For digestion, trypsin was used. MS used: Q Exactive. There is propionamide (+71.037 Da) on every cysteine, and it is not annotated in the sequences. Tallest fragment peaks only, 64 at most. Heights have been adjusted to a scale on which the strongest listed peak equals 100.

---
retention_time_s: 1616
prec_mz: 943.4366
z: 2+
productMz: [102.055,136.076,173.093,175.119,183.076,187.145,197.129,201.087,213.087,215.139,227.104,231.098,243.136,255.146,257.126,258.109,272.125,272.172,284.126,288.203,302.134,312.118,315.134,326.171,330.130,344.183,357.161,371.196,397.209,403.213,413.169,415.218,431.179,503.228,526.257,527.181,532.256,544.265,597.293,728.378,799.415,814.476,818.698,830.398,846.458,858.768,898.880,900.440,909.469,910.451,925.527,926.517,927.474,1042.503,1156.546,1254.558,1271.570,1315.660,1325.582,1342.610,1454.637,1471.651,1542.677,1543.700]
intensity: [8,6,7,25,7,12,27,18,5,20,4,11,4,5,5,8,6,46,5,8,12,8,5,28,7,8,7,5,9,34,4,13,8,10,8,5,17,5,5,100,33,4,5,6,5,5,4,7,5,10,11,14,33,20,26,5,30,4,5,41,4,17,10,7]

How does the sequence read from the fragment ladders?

The 2+ precursor ion, m/z 943.4366, has neutral mass 1884.859 Da.

y series read C-terminus first; origin at water plus a proton (19.018):
y1 175.119: +156.101 = R
y2 272.172: +97.053 = P
y3 403.213: +131.041 = M
y4 532.256: +129.043 = E
y6 728.378: +196.122 = a gap that fits P + V (order open)
y7 799.415: +71.037 = A
y8 927.474: +128.059 = Q
y9 1042.503: +115.029 = D
y10 1156.546: +114.043 = N
y11 1271.570: +115.024 = D
y12 1342.610: +71.040 = A
y13 1471.651: +129.041 = E
y14 1542.677: +71.026 = A
Remainder from the last y ion to MH+: 343.19 = residues left unassigned

b series, read from the N-terminus, starting from a proton (1.007):
b2 215.139: +214.132 = a gap that fits L/I + T (order open)
b3 344.183: +129.044 = E
b4 415.218: +71.035 = A
b5 544.265: +129.047 = E

Combined: <gap 214.132>EAEADNDQA<gap 196.122>EMPR. These steps give only the mass of each gap.

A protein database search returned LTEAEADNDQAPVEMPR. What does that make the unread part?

The gap of 214.132 is LT, calculated 214.132.
The gap of 196.122 is PV, calculated 196.121.
Its calculated mass is 1884.852 Da, and the precursor gives 1884.859.

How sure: 0.99
Interpreted peaks:
102.055: imm(E)
173.093: EA-CO internal
175.119: y1
183.076: EA-H2O internal
187.145: a2
197.129: b2-H2O
201.087: EA internal
213.087: TE-H2O internal
215.139: b2
231.098: TE internal
255.146: y2-NH3
272.125: AEA internal
272.172: y2
284.126: TEA-H2O internal
302.134: TEA internal
312.118: EAE-H2O internal
326.171: b3-H2O
330.130: EAE internal
344.183: b3
397.209: b4-H2O
403.213: y3
415.218: b4
431.179: TEAE internal
526.257: b5-H2O
532.256: y4
544.265: b5
597.293: b6-H2O
728.378: y6
799.415: y7
909.469: y8-H2O
910.451: y8-NH3
927.474: y8
1042.503: y9
1156.546: y10
1271.570: y11
1325.582: y12-NH3
1342.610: y12
1454.637: y13-NH3
1471.651: y13
1542.677: y14